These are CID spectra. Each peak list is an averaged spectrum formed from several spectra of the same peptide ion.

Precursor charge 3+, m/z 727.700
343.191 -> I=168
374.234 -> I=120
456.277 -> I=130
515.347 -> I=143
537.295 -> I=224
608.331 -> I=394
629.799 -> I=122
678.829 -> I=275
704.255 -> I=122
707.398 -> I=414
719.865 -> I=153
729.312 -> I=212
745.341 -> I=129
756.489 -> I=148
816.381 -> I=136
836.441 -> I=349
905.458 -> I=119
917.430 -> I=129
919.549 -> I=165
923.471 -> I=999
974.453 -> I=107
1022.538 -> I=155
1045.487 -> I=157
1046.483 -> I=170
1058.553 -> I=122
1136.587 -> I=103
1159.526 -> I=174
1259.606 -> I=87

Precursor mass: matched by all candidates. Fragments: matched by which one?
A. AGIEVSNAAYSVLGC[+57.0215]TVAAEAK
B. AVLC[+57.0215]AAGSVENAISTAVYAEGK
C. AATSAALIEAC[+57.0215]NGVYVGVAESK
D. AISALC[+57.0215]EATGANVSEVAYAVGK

D; AISALC[+57.0215]EATGANVSEVAYAVGK. Series b and y, matched ions: 0 for A, 0 for B, 0 for C and 16 for D.

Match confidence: near certain
Peaks accounted for: b4 343.191 | y4 374.234 | b5 456.277 | y5 537.295 | y6 608.331 | y7 707.398 | b7 745.341 | b8 816.381 | y8 836.441 | y9-H2O 905.458 | b9 917.430 | y9 923.471 | b10 974.453 | y10 1022.538 | b11 1045.487 | b11 13C 1046.483 | y11 1136.587 | b12 1159.526